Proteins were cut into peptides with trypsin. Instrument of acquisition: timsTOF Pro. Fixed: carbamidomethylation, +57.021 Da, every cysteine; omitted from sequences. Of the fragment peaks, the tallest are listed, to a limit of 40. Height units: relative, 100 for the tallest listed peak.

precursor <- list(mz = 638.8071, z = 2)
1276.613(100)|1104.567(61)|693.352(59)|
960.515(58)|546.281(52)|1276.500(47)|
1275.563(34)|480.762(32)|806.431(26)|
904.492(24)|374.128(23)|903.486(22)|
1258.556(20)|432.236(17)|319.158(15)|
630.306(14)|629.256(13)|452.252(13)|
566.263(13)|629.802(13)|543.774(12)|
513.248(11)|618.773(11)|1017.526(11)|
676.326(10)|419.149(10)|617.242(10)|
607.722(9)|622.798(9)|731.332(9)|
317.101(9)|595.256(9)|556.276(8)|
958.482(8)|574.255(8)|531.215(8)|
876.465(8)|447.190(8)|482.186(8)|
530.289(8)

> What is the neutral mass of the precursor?
Take the m/z, subtract 1.00728, multiply what remains by 2, and you get 1275.600 Da.

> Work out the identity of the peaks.
prec 1276.613, y11 1104.567, y6 693.352, y9 960.515, y5 546.281, y9²⁺ 480.762, y7 806.431, y8 isotope 904.492, b5 374.128, y8 903.486, y4 432.236, y3 319.158, prec-NH3²⁺ 630.306, y8²⁺ 452.252, b7-H2O 566.263, prec-H2O²⁺ 629.802, y11-H2O²⁺ 543.774, y10 1017.526, y6-NH3 676.326, b8 731.332, b4 317.101, b10 958.482

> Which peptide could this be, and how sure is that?
GDSGGPLFNLDGK
Estimated confidence: fairly high, 90%
Could also be: none

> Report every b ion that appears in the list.
b4, b5, b8 and b10.